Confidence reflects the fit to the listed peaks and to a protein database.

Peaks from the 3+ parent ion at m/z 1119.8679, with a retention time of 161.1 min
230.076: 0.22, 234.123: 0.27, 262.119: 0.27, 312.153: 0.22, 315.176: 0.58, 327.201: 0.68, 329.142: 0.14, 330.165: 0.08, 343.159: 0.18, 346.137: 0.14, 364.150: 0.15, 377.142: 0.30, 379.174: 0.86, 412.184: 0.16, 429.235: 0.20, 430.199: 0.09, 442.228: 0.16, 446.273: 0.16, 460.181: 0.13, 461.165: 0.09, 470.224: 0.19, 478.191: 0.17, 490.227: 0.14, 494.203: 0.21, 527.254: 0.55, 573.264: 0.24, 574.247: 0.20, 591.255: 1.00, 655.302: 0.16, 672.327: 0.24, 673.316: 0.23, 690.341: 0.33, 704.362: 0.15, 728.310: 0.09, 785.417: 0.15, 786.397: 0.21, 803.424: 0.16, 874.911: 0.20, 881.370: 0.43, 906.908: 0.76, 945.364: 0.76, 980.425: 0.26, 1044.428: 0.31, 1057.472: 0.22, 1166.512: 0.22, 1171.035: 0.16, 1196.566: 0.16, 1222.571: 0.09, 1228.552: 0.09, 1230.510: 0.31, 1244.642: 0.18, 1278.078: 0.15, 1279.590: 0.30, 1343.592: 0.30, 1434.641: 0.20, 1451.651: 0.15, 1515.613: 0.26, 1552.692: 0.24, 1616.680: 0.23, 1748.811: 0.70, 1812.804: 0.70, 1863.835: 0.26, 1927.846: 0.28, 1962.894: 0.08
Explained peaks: y3 +GM(+15.99)R = 379.17, y4 +N(+0.98) = 494.20, y5 +P = 591.26, y6 +H = 728.31, y8 +GC(+57.02) = 945.36, y9 +V = 1044.43, y10 +W = 1230.51, y11 +L = 1343.59, y14 +TGD = 1616.68, y16 +PV = 1812.80, y16++ = 906.91, y17 +D = 1927.85, y19++ +SV = 1057.47, y21++ +NI = 1171.04, y22++ +D = 1228.55, y23++ +V = 1278.08, b3 +VLN = 327.20, b6 +FDT = 690.34, b7 +L = 803.42, b11 = 1244.64, y3-CH4SO = 315.18, y5-CH4SO = 527.25, y8-CH4SO = 881.37, y9-CH4SO = 980.43, y10-CH4SO = 1166.51, y11-CH4SO = 1279.59, y13-CH4SO = 1451.65, y14-CH4SO = 1552.69, y16-CH4SO = 1748.81, y16-CH4SO++ = 874.91, y17-CH4SO = 1863.84, y18-CH4SO = 1962.89, b6-H2O = 672.33, b6-NH3 = 673.32, b7-H2O = 785.42, b7-NH3 = 786.40, int. DN = 230.08, int. NF-CO = 234.12, int. NF = 262.12, int. VDP = 312.15, int. VDN = 329.14, int. DTL = 330.17, int. DNI = 343.16, int. FDT-H2O = 346.14, int. FDT = 364.15, int. NFD = 377.14, int. DTLV = 429.24, int. LVDN = 442.23, int. PVTGD = 470.22, int. NFDT = 478.19, int. LNFD = 490.23
Interpretation: VLNFDTLVDNISVDPVTGDLWVGC(+57.02)HPN(+0.98)GM(+15.99)R [99%]
Mods: carbamidomethylation on C24, deamidation on N27 and oxidation on M29; Chemical formula: C146H225N39O48S2; Monoisotopic mass: 3356.5806 Da; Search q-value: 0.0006; Measured neutral mass: 3356.582 Da; Stretches of unproven order: V1-N3, F4-T6, N10-I11, S12-V13, P15-V16, T17-D19, G23-C24, G28-R30

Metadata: The proteins had been digested by trypsin. Recorded on Q Exactive Plus.